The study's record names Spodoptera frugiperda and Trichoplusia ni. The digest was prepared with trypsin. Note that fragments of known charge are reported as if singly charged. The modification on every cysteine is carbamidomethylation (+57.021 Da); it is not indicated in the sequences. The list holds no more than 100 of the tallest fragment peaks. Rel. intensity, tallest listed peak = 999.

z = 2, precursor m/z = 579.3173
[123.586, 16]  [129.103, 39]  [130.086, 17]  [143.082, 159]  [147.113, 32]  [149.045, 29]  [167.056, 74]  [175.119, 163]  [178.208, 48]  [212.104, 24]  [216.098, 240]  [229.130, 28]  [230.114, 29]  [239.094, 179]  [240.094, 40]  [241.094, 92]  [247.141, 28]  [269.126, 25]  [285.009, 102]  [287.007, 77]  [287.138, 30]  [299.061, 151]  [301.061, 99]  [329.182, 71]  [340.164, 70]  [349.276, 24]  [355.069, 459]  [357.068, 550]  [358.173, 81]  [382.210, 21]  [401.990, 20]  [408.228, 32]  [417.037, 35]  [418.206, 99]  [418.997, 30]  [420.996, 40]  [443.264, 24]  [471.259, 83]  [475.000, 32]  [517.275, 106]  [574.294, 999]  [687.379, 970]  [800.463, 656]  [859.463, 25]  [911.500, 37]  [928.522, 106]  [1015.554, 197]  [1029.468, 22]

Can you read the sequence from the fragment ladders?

With a charge of 2+, the precursor at m/z 579.3173 amounts to 1156.620 Da as a neutral molecule.

y ions in order from the C-terminus, measured from water plus a proton (19.018):
y1 175.119: +156.101 = R
y3 418.206: +243.087 = a gap consistent with D + Q, or E + N, or G + W
y4 517.275: +99.069 = V
y5 574.294: +57.019 = G
y6 687.379: +113.085 = L/I
y7 800.463: +113.084 = L/I
y8 928.522: +128.059 = Q
y9 1015.554: +87.032 = S
From the final y ion to the whole peptide (MH+): 142.07 = perhaps A + A

b series, read from the N-terminus, starting from a proton (1.007):
b2 143.082: +142.075 = perhaps A + A
b3 230.114: +87.032 = S
b4 358.173: +128.059 = Q
b5 471.259: +113.086 = L/I

Result: <gap 142.075>SQLLGV<gap 243.087>R, incomplete where a mass is shown. Mass does not tell L from I, so L stands for either.

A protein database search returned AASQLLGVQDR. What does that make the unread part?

142.075 = AA (calculated 142.074)
243.087 = QD (calculated 243.086)
The peptide's calculated mass is 1156.620 Da.

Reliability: firm
Assigned peaks: y(5) = 574.294, y(6) = 687.379, y(7) = 800.463, SQ internal = 216.098, y(9) = 1015.554, y(1) = 175.119, b(2) = 143.082, y(4) = 517.275, y(8) = 928.522, y(3) = 418.206, b(5) = 471.259, b(4) = 358.173, SQL internal = 329.182, b(4)-H2O = 340.164, y(8)-NH3 = 911.500, b(3) = 230.114, a(5) = 443.264, b(3)-H2O = 212.104